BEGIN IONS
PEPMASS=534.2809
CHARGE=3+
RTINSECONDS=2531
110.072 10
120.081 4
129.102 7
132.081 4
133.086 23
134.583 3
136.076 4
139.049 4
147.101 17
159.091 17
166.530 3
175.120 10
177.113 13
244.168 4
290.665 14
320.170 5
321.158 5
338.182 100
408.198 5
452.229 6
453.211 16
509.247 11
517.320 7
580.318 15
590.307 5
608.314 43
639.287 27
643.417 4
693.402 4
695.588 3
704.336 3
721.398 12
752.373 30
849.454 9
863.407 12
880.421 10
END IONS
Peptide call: SLHNGVIQLWDYR
Certainty: 99%
Alternative assignments: none
Modifications: none
Theoretical neutral mass: 1599.8158 Da
Mass error: +3.2 ppm
Share of listed intensity explained: 76%
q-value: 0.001
Species: Homo sapiens
Observed mass: 1599.821 Da
Peptide ends: one end was not made by the enzyme
Order not fixed by the main ion series: S1-H3, D11-Y12
Peaks accounted for: b3 (338.18), b6 (608.31), y5 (752.37), y4 (639.29), immonium W (159.09), y3 (453.21), a6 (580.32), b7 (721.40), y6-NH3 (863.41), b5 (509.25), y6 (880.42), immonium H (110.07), y1 (175.12), b8 (849.45), b4 (452.23), y2-NH3 (321.16), b6-H2O (590.31), int. HNGV (408.20), b3-H2O (320.17), immonium Y (136.08), a7 (693.40)

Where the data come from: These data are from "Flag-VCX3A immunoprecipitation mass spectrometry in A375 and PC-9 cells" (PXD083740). The origin of the sample is Homo sapiens. Experimental condition: material: nuclear extract; genotype: doxycycline-inducible 3xFlag-VCX3A; extract: anti-Flag immunoprecipitate. Cleavage enzyme: trypsin. Spectra from Q Exactive HF, fragmentation method HCD.